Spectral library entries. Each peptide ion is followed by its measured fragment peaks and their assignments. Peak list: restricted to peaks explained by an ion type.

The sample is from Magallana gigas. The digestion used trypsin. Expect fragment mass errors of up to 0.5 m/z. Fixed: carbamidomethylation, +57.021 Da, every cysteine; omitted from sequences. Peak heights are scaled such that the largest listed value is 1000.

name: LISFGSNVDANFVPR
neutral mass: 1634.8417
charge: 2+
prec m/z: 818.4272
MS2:
272.24 / 580 [y2]; 371.29 / 276 [y3]; 518.26 / 298 [b5 or y4]; 632.38 / 304 [y5]
661.80 / 217 [y12^2+]; 703.47 / 630 [y6]; 704.55 / 272 [y6 isotope]; 705.52 / 1000 [y13^2+]
719.46 / 114 [b7]; 809.27 / 519 [precursor-18^2+]; 917.52 / 361 [y8]; 918.65 / 150 [y8 isotope]
933.51 / 145 [b9]; 1031.52 / 248 [y9]; 1032.58 / 154 [y9 isotope]; 1118.55 / 325 [y10]
1119.59 / 200 [y10 isotope]; 1175.59 / 490 [y11]; 1176.56 / 242 [y11 isotope]; 1265.72 / 198 [b12]
1266.72 / 151 [b12 isotope]; 1322.60 / 124 [y12]; 1346.64 / 207 [b13-18]; 1347.64 / 290 [b13-17]
1348.67 / 136 [b13-17 isotope]; 1364.66 / 592 [b13]; 1365.66 / 532 [b13 isotope]; 1409.65 / 197 [y13]
1410.78 / 111 [y13 isotope]
END
Reliability: firm, 99%

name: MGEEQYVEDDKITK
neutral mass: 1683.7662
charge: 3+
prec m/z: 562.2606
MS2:
424.88 / 26 [y7^2+]; 684.65 / 106 [y11^2+]; 738.34 / 23 [b6]; 749.09 / 181 [y12^2+]
777.63 / 1000 [y13^2+]; 848.50 / 43 [y7]; 849.55 / 26 [y7 isotope]
END
Reliability: firm, 99%

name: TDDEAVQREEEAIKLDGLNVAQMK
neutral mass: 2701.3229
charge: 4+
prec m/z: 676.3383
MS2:
477.28 / 311 [y4]; 522.83 / 134 [b9^2+]; 576.31 / 143 [y5]; 587.37 / 206 [b10^2+]
631.27 / 169 [b6]; 651.96 / 166 [b11^2+]; 690.39 / 126 [y6]; 724.68 / 638 [y19^3+]
748.34 / 672 [y20^3+]; 765.56 / 310 [y14^2+]; 830.23 / 1000 [y15^2+]; 860.41 / 166 [y8]
868.04 / 240 [y23^3+]; 950.75 / 182 [b17^2+]; 1064.24 / 224 [b19^2+]
END
Reliability: firm, 99%

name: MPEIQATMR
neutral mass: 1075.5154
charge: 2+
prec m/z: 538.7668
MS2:
201.11 / 77 [a2]; 229.16 / 67 [b2]; 358.24 / 136 [b3]; 407.33 / 94 [y3]
473.37 / 1000 [y8^2+]; 478.24 / 205 [y4]; 606.33 / 387 [y5]; 607.38 / 61 [y5 isotope]
670.41 / 98 [b6]; 719.38 / 263 [y6]; 848.39 / 298 [y7]; 945.41 / 237 [y8]
946.40 / 76 [y8 isotope]
END
Reliability: firm, 99%